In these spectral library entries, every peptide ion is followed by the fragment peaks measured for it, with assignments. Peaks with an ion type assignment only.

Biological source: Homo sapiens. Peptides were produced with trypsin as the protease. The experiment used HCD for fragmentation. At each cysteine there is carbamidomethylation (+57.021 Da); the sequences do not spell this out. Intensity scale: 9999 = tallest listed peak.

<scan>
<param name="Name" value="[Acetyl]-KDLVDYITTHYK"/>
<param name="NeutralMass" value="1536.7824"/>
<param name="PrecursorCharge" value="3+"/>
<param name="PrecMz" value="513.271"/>
<m_z>110.07 129.10 130.09 136.08 143.12 147.11 286.14 310.18 322.15 340.16 399.22 447.24 498.30 503.23 548.28 613.32 649.33 762.41 776.37 925.49 1040.52</m_z>
<RelativeIntensity>1312 1019 732 7094 1061 1161 2663 934 555 2439 3593 3049 689 918 1979 3047 9999 867 2051 624 977</RelativeIntensity>
<annotation>"imm(H)" "y1-H2O+" "y1-NH3+" "imm(Y)" "a1+" "y1+" "b2+" "y2+" "TTH-H2O internal" "TTH internal" "b3+" "y3+" "b4+" "TTHY internal" "y4+" "b5+" "y5+" "y6+" "b6+" "y7+" "y8+"</annotation>
</scan>
Confidence in the match: very strong

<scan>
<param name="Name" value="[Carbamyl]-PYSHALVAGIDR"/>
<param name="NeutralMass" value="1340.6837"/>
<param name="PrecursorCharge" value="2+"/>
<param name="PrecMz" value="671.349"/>
<m_z>110.07 113.07 141.07 175.12 197.10 209.10 225.10 273.12 290.14 296.13 304.13 476.27 531.29 630.36 743.44 814.48 951.54 1038.56</m_z>
<RelativeIntensity>9999 1640 5214 6791 1351 1056 3391 1606 882 1338 925 1199 3291 1395 5605 7436 1103 1628</RelativeIntensity>
<annotation>"imm(H)" "a1+" "b1+" "y1+" "SH-CO internal" "HA internal" "SH internal" "y2-NH3+" "y2+" "SHA internal" "b2+" "y9++" "y5+" "y6+" "y7+" "y8+" "y9+" "y10+"</annotation>
</scan>
Confidence in the match: very strong